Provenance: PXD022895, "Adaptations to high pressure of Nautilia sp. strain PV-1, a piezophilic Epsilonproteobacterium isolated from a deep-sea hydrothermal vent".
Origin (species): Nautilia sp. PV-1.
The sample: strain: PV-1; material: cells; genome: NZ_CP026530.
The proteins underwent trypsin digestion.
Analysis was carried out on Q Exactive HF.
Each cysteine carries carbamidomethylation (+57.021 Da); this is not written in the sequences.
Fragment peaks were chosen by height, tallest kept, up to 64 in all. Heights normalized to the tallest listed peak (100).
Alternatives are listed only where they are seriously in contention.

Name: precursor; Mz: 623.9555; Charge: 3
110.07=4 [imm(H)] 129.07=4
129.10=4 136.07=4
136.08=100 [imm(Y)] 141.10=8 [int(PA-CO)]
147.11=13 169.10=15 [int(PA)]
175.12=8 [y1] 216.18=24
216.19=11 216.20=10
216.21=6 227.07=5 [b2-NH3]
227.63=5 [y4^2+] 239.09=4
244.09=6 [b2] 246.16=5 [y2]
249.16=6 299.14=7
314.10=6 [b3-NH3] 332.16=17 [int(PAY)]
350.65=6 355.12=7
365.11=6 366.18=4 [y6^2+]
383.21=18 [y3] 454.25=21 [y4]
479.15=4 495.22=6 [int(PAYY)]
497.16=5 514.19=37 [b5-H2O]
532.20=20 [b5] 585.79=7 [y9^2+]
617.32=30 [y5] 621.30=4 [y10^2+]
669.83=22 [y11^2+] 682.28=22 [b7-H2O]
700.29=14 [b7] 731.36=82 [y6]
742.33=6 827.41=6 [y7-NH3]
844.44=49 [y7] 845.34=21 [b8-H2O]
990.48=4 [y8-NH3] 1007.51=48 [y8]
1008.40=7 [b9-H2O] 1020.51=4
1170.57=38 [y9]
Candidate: QDSSNPAYYINYAHAR
Match confidence: secure, 99%
Modified residues: none
Calculated monoisotopic mass: 1868.8442 Da
Matched intensity: 83%
Bond coverage: 12 of 15
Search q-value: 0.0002
Measured neutral mass: 1868.845 Da